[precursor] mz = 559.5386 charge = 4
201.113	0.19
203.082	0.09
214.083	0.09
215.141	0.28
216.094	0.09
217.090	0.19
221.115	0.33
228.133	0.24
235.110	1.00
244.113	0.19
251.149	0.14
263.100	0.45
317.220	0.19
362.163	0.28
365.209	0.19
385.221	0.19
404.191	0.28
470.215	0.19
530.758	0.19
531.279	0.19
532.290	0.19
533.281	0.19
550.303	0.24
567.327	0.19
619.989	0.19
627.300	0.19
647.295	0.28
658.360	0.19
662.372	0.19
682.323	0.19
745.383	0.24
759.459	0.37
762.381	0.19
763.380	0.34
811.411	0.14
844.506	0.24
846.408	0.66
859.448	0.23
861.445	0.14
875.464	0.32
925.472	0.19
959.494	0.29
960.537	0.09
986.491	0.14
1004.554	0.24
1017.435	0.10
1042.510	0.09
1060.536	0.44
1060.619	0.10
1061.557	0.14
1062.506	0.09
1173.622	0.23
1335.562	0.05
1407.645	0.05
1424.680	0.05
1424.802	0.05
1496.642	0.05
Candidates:
- DFVQHLANHLTLAQDKNDR: 0.99
Mods: none; Formula: C96H151N31O31; Monoisotopic mass: 2234.1192 Da; Matched intensity: 35%; Bonds covered: 9 of 18; Species: Oncorhynchus mykiss; Neutral mass: 2234.125 Da
Assigned peaks:
201.113	0.19 (n/a)
203.082	0.09 (n/a)
214.083	0.09 (n/a)
215.141	0.28 (n/a)
216.094	0.09 (n/a)
217.090	0.19 (n/a)
221.115	0.33 (n/a)
228.133	0.24 (n/a)
235.110	1.00 (a2)
244.113	0.19 (n/a)
251.149	0.14 (n/a)
263.100	0.45 (b2)
317.220	0.19 (n/a)
362.163	0.28 (n/a)
365.209	0.19 (n/a)
385.221	0.19 (n/a)
404.191	0.28 (y3)
470.215	0.19 (n/a)
530.758	0.19 (n/a)
531.279	0.19 (n/a)
532.290	0.19 (y4)
533.281	0.19 (n/a)
550.303	0.24 (n/a)
567.327	0.19 (n/a)
619.989	0.19 (n/a)
627.300	0.19 (b5)
647.295	0.28 (n/a)
658.360	0.19 (y17^3+)
662.372	0.19 (n/a)
682.323	0.19 (n/a)
745.383	0.24 (n/a)
759.459	0.37 (n/a)
762.381	0.19 (n/a)
763.380	0.34 (n/a)
811.411	0.14 (b7)
844.506	0.24 (n/a)
846.408	0.66 (y7)
859.448	0.23 (n/a)
861.445	0.14 (n/a)
875.464	0.32 (n/a)
925.472	0.19 (n/a)
959.494	0.29 (y8)
960.537	0.09 (n/a)
986.491	0.14 (n/a)
1004.554	0.24 (n/a)
1017.435	0.10 (n/a)
1042.510	0.09 (y9-18)
1060.536	0.44 (y9)
1060.619	0.10 (n/a)
1061.557	0.14 (n/a)
1062.506	0.09 (b9)
1173.622	0.23 (y10)
1335.562	0.05 (n/a)
1407.645	0.05 (n/a)
1424.680	0.05 (n/a)
1424.802	0.05 (n/a)
1496.642	0.05 (n/a)

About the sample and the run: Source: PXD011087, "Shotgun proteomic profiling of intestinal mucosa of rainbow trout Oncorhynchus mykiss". Organism(s): Oncorhynchus mykiss. The sample: material: posterior intestinal mucosa; treatment: mock exposure (sterile tryptic soya broth); time: 3 days post exposure; extract: FASP tryptic digest. Proteins were subjected to digestion with trypsin. Measurements were performed with TripleTOF 5600 as the instrument.